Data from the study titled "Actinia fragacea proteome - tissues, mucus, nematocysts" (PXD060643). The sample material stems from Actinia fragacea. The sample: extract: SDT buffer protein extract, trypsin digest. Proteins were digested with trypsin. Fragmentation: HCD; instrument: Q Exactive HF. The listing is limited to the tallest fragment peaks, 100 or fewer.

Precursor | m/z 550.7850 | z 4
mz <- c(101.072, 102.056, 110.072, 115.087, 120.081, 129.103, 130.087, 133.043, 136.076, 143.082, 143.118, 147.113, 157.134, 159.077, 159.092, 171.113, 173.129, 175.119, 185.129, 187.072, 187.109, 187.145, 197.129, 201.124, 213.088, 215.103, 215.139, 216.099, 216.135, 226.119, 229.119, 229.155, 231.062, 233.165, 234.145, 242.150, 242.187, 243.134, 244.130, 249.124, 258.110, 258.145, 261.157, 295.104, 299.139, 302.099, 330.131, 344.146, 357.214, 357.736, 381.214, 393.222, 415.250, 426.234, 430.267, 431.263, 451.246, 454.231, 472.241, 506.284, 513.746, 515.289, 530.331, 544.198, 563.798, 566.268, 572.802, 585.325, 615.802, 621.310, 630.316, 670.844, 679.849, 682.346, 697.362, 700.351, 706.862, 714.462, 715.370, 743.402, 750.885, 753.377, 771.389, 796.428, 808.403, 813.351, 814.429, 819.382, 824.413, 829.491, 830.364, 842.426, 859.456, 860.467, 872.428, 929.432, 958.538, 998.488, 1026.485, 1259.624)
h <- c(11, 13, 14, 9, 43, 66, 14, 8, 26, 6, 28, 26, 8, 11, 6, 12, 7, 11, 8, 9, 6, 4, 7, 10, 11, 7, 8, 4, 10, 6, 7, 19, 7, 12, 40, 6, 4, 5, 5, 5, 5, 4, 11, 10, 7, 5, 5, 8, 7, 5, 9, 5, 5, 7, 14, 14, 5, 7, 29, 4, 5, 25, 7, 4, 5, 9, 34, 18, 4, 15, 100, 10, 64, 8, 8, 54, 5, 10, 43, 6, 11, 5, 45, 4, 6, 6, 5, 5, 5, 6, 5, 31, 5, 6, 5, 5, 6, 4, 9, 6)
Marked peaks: 147.113 [y1]; 234.145 [y2]; 430.267 [y4]; 714.462 [y6]; 357.736 [y6 2+]; 829.491 [y7]; 415.250 [y7 2+]; 958.538 [y8]; 515.289 [y9 2+]; 572.802 [y10 2+]; 1259.624 [y11]; 630.316 [y11 2+]; 679.849 [y12 2+]; 715.370 [y13 2+]; 750.885 [y14 2+]; 808.403 [y15 2+]; 242.187 [b2]; 357.214 [b3]; 472.241 [b4]; 585.325 [b5]; 700.351 [b6]; 771.389 [b7]; 842.426 [b8]; 129.103 [y1-H2O]; 130.087 [y1-NH3]; 216.135 [y2-H2O]; 506.284 [y9-H2O 2+]; 563.798 [y10-H2O 2+]; 621.310 [y11-H2O 2+]; 670.844 [y12-H2O 2+]; 706.862 [y13-NH3 2+]; 454.231 [b4-H2O]; 682.346 [b6-H2O]; 753.377 [b7-H2O]; 824.413 [b8-H2O]; 814.429 [a8]; 115.087 [internal-AA-CO]; 143.082 [internal-AA]; 143.118 [internal-AV-CO]; 159.077 [internal-DA-CO]; 171.113 [internal-AV]; 187.072 [internal-DA]; 187.109 [internal-VS]; 197.129 [internal-PV]; 201.124 [internal-LD-CO]; 215.103 [internal-VD]; 229.119 [internal-LD]; 231.062 [internal-DD]; 242.150 [internal-AAV]; 258.110 [internal-DAA]; 302.099 [internal-DDA]; 330.131 [internal-VDD]; 344.146 [internal-LDD]; 102.056 [immonium E]
Assignment: KLDDLDAAVDDAEDRKPVSK (confidence 99%)
Modifications: none
Formula: C92H154N26O36
Calculated monoisotopic mass: 2199.1019 Da
Mass error: +4.1 ppm
Explained intensity: 70%
Cleavages seen: 16 of 19
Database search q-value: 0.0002
From protein: Utrophin-like isoform X1 (LOC116303924, A0A6P8IRC9)
Position in protein: 319-338
Order not fixed by the main ion series: K1-L2, R15-K16, P17-V18